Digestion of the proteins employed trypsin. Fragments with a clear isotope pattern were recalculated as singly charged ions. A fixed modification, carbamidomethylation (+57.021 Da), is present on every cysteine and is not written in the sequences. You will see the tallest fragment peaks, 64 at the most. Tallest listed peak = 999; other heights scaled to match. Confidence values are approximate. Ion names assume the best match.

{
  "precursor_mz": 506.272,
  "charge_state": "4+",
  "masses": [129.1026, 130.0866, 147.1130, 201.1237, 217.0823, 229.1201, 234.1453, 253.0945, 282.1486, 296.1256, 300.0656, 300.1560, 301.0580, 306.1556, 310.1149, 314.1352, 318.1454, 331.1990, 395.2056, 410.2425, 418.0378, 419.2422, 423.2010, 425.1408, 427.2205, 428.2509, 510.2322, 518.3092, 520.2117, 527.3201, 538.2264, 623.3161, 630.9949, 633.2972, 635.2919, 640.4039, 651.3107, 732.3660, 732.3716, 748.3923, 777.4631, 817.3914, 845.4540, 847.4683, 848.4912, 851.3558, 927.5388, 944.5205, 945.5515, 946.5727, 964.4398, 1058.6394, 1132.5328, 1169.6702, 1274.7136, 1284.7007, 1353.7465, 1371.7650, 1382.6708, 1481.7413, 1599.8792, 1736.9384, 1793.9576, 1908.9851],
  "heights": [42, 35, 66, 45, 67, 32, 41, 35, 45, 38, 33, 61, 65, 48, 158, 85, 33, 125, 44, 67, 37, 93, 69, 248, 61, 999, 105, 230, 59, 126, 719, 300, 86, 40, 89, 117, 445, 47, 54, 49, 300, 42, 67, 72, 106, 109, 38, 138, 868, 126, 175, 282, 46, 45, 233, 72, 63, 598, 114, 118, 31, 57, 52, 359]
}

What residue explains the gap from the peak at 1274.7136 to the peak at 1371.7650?
Difference 97.0514, in line with proline (P) (residue mass 97.0528).

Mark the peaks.
147.1130 is y1 +K, 234.1453 is y2 +S, 331.1990 is y3 +P, 428.2509 is y4 +P, 527.3201 is y5 +V, 640.4039 is y6 +L, 777.4631 is y7 +H, 945.5515 is y9 +PA, 1058.6394 is y10 +L, 1274.7136 is y12 +SE, 1371.7650 is y13 +P, 1599.8792 is y15 +DL, 1736.9384 is y16 +H, 1793.9576 is y17 +G, 1908.9851 is y18 +D, 229.1201 is b2 +ID, 423.2010 is b4 +GH, 538.2264 is b5 +D, 651.3107 is b6 +L, 964.4398 is b9 +PSE, 623.3161 is b12^2 +LPA, 1382.6708 is b13 +H, 129.1026 is y1-18, 130.0866 is y1-17, 410.2425 is y4-18, 927.5388 is y9-18, 1169.6702 is y11-18, 1353.7465 is y13-18, 520.2117 is b5-18, 633.2972 is b6-18, 817.3914 is b8-18, 201.1237 is a2, 395.2056 is a4, 510.2322 is a5, 217.0823 is internal SE, 253.0945 is internal HD, 296.1256 is internal PSE-18, 306.1556 is internal PAH, 310.1149 is internal DGH, 314.1352 is internal PSE, 419.2422 is internal LPAH, 425.1408 is internal DGHD, 427.2205 is internal LPSE, 518.3092 is internal PAHLV

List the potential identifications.
IDGHDLPSELPAHLVPPSK
Est. probability: 99%
Other candidates: nothing close

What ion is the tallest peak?
The peak at m/z 428.2509 belongs to y4, i.e. the last 4 residues (PPSK), charge 1+.